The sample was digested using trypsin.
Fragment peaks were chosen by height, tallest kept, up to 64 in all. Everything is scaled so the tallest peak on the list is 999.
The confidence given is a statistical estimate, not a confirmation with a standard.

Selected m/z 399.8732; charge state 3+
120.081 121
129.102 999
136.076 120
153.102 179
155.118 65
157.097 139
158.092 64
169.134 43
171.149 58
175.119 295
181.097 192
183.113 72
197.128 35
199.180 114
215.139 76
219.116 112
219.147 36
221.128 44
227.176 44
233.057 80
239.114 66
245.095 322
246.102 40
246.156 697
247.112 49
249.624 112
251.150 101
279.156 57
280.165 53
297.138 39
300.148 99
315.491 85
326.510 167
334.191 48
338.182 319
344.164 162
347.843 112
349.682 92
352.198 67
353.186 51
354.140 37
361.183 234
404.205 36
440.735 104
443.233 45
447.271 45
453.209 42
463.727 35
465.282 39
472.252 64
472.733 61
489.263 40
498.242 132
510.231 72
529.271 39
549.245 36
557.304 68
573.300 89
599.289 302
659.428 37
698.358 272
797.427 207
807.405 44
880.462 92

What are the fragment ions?
129.10 -> a(2), 157.10 -> b(2), 158.09 -> y(1)-17, 169.13 -> int(VP-28), 175.12 -> y(1), 181.10 -> y(3)(2+), 197.13 -> int(VP), 219.12 -> int(M(+15.99)V-28), 239.11 -> int(TH), 245.10 -> int(PM(+15.99)), 246.16 -> y(2), 247.11 -> int(M(+15.99)V), 249.62 -> y(4)(2+), 300.15 -> y(5)(2+), 315.49 -> y(8)(3+), 338.18 -> int(VTH), 344.16 -> int(VPM(+15.99)), 347.84 -> y(9)(3+), 349.68 -> y(6)(2+), 354.14 -> int(THD), 361.18 -> y(3), 440.74 -> y(8)-64(2+), 443.23 -> int(VPM(+15.99)V), 453.21 -> int(VTHD), 463.73 -> y(8)-18(2+), 472.73 -> y(8)(2+), 498.24 -> y(4), 599.29 -> y(5), 698.36 -> y(6), 797.43 -> y(7), 880.46 -> y(8)-64

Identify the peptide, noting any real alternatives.
GVPM(+15.99)VVTHDAR
Assignment confidence: 0.99